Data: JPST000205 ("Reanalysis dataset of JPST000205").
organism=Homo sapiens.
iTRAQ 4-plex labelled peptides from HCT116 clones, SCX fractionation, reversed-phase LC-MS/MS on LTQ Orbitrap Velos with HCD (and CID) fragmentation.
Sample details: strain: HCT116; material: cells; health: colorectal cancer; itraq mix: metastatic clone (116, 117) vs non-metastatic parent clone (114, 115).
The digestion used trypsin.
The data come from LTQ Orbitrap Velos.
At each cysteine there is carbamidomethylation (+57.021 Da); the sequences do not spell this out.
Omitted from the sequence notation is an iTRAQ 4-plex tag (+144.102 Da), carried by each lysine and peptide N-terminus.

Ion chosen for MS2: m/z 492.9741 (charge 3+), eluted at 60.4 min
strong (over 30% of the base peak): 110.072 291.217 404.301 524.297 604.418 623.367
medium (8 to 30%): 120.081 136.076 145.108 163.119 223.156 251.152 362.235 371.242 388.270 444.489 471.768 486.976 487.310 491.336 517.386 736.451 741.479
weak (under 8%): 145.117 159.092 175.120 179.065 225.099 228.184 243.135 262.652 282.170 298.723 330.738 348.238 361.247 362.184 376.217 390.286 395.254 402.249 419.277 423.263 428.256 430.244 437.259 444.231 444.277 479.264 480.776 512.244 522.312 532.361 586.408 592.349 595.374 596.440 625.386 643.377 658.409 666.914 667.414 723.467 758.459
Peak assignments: y1 +K = 291.217; y2 +L = 404.301; y3 +L = 517.386; y4 +S = 604.418; y5 +H = 741.479; y5^2 = 371.242; b1 +H = 282.170; b2 +L = 395.254; b3 +E = 524.297; b3^2 = 262.652; b4 +V = 623.367; b5 +L = 736.451; b6^2 +H = 437.259; b7^2 +S = 480.776; y4-H2O = 586.408; y5-H2O = 723.467; y5-H2O^2 = 362.235; b6-H2O^2 = 428.256; b7-H2O^2 = 471.768; a4 = 595.374; precursor-H2O^3 = 486.976; int. LH-CO = 223.156; int. HS = 225.099; int. LE = 243.135; int. LH = 251.152; int. EVLH = 479.264; imm. H = 110.072; intact tag = 145.108; precursor-H2O^3 13C = 487.310
Call: HLEVLHSLLK - 0.99
Chemical formula: C63[13C]6H117N17[15N]2O16
Calculated monoisotopic mass: 1475.9068 Da
Error: -4.3 ppm
Explained intensity: 73%
Bonds covered: 9 of 9